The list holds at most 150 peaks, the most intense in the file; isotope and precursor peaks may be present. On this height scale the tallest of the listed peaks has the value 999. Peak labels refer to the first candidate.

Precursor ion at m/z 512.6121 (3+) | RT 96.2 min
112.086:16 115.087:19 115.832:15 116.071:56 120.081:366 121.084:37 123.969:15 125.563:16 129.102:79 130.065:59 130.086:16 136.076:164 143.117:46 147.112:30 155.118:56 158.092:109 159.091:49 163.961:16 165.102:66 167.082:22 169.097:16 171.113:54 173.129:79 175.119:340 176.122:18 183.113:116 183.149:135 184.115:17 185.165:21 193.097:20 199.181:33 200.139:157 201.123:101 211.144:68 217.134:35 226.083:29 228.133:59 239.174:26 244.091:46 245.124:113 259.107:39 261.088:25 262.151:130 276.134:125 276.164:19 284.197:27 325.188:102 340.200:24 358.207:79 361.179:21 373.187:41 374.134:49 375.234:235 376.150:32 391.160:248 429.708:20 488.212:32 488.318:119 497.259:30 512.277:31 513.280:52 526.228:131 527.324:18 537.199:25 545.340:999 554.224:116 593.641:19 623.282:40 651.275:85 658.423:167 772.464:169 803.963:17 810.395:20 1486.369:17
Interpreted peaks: y1 = 175.119; y2 = 262.151; y3 = 375.234; y4 = 488.318; y5 = 545.340; y6 = 658.423; y7 = 772.464; b2 = 276.134; b3 = 391.160; b4 = 554.224; b5 = 651.275; y1-NH3 = 158.092; y2-NH3 = 245.124; y3-NH3 = 358.207; y5-H2O = 527.324; b2-NH3 = 259.107; b3-NH3 = 374.134; b4-NH3 = 537.199; a4 = 526.228; a5 = 623.282; int. IG-CO = 143.117; int. IG = 171.113; int. LS-CO = 173.129; int. LS-H2O = 183.113; int. PI-CO = 183.149; int. IN-CO = 200.139; int. LS = 201.123; int. PI = 211.144; int. IN = 228.133; int. QD = 244.091; int. IGL = 284.197; int. PIN = 325.188; int. DYP = 376.150; imm. R-NH3 = 112.086; imm. F = 120.081; imm. Y = 136.076; imm. F isotope = 121.084; y1 isotope = 176.122; int. LS-H2O isotope = 184.115
Rank 1: FQDYPINIGLLSR
Confidence in the match: near certain, 99%
Next best: nothing close
Molecular formula: C71H110N18O20
Monoisotopic mass: 1534.8144 Da
Precursor error: +0.1 ppm
Backbone bonds with an ion: 11 of 12
Measured neutral mass: 1534.814 Da

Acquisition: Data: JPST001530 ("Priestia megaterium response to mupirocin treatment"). The origin of the sample is Priestia megaterium NBRC 15308 = ATCC 14581. Digest: trypsin. The mass spectrometer used for acquisition was Q Exactive.